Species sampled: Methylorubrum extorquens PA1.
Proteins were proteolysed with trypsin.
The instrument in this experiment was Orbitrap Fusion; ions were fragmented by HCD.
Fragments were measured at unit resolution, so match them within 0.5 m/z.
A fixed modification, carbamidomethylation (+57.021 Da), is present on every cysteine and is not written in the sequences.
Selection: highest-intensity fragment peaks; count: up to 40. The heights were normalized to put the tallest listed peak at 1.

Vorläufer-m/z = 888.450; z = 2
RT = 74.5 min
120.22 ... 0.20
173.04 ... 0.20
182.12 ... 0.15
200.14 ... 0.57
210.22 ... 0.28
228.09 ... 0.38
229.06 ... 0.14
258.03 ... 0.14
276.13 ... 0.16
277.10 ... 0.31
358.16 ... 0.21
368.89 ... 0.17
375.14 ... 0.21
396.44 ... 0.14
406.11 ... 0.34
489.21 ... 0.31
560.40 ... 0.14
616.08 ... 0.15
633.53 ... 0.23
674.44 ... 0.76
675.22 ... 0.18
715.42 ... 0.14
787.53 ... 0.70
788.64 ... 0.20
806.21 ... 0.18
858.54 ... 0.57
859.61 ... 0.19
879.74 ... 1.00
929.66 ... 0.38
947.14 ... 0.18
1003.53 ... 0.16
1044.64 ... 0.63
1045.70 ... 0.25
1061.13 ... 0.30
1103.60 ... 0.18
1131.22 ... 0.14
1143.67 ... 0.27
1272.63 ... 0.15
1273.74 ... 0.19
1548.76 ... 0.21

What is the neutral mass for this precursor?
That works out to 1774.885 Da: (m/z − 1.00728) × 2.

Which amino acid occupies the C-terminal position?
R = arginine.

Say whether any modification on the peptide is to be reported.
No reportable modification.

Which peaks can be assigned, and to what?
489.21	y4
674.44	y6 +GQ
787.53	y7 +L
858.54	y8 +A
929.66	y9 +A
1044.64	y10 +D
1143.67	y11 +V
1272.63	y12 +E
1548.76	y14 +FE
228.09	b2 +QV
633.53	b5 +FEE
210.22	b2-H2O
358.16	b3-NH3
715.42	b6-NH3
200.14	a2
375.14	b3 or y3
879.74	precursor-H2O++
120.22	imm(F)
788.64	y7 isotope
859.61	y8 isotope
1045.70	y10 isotope

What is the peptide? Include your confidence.
QVFEEVDAALGQNLSR
Confidence: 0.99

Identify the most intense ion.
m/z 879.74 is due to precursor-H2O++, that is, the whole peptide after loss of water.

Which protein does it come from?
Malonyl CoA-acyl carrier protein transacylase (fabD, A0AAX3WK24), residues 30 to 45.

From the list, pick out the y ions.
y4, y6, y7, y8, y9, y10, y11, y12 and y14.